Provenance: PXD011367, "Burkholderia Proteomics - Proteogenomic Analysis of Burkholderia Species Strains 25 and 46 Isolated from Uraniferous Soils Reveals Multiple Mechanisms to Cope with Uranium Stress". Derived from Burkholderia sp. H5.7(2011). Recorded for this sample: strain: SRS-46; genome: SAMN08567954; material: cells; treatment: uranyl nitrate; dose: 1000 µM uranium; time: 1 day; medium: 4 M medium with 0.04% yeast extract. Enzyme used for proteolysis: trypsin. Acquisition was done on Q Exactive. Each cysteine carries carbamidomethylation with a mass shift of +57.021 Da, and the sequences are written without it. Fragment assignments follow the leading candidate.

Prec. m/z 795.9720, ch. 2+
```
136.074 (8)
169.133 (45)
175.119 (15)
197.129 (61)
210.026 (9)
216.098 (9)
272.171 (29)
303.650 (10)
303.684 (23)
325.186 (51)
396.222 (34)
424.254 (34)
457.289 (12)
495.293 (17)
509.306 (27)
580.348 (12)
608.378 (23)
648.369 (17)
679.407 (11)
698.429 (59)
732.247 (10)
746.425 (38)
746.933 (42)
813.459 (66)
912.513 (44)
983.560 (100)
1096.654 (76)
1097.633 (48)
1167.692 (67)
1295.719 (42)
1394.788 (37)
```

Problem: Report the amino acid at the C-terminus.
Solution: R (arginine).

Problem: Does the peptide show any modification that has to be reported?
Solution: No, none.

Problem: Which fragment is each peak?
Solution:
y(9) 983.560
y(10) 1096.654
y(11) 1167.692
y(7) 813.459
b(2) 197.129
y(6) 698.429
internal PVQ 325.186
a(2) 169.133
y(8) 912.513
y(14)^2 M+1 746.933
y(12) 1295.719
y(14)^2 746.425
y(13) 1394.788
internal PVQA 396.222
b(4) 424.254
y(2) 272.171
internal PVQAL 509.306
b(6) 608.378
b(5) 495.293
y(12)^2 648.369
y(1) 175.119
y(4) 457.289
internal PVQALA 580.348
b(7) 679.407

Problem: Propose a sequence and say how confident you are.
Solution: VPVQALAVDLQGKPR (confidence 0.99)